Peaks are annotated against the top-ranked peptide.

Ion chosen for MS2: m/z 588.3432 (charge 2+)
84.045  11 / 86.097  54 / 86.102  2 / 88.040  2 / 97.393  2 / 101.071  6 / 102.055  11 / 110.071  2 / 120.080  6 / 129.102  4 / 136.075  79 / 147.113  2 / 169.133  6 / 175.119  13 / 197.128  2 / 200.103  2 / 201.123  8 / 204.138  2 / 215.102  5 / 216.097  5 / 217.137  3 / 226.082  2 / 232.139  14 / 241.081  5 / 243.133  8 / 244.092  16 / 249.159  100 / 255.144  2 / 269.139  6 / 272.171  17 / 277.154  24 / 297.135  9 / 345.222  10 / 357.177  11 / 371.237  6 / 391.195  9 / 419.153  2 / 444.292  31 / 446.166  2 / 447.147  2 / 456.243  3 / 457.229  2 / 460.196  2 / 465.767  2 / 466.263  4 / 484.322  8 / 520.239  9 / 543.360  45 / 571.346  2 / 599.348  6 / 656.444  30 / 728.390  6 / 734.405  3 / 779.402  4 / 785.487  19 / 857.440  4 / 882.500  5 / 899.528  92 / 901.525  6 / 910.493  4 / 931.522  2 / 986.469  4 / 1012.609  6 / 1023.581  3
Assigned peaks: 175.12 y1 +R | 232.14 y2 +G | 345.22 y3 +I | 444.29 y4 +V | 543.36 y5 +V | 656.44 y6 +L | 785.49 y7 +E | 899.53 y8 +N | 1012.61 y9 +I | 277.15 b2 +YI | 391.20 b3 +N | 520.24 b4 +E | 882.50 y8-NH3 | 249.16 a2 | 216.10 int. NE-CO | 226.08 int. NE-H2O | 243.13 int. EL | 244.09 int. NE | 357.18 int. INE | 456.24 int. NELV | 84.05 immonium E-H2O | 86.10 immonium L/I | 102.06 immonium E | 136.08 immonium Y
Rank 1: YINELVVIGR, 99%
Modified residues: none
Calculated monoisotopic mass: 1174.6710 Da
Precursor error: +0.7 ppm
Matched intensity: 78%
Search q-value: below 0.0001
Protein: Neuropeptide (NEZAVI_LOCUS13199, A0A9P0MRU4)
Organism: Nezara viridula
Residues whose order the peaks leave open: none

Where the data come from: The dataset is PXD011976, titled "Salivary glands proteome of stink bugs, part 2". The sample originates from Nezara viridula. Sample conditions: material: salivary glands; sex and stage: mature female; extract: soluble protein extract, trypsin digest. Proteins were cut into peptides with trypsin. Instrument = Q Exactive Plus.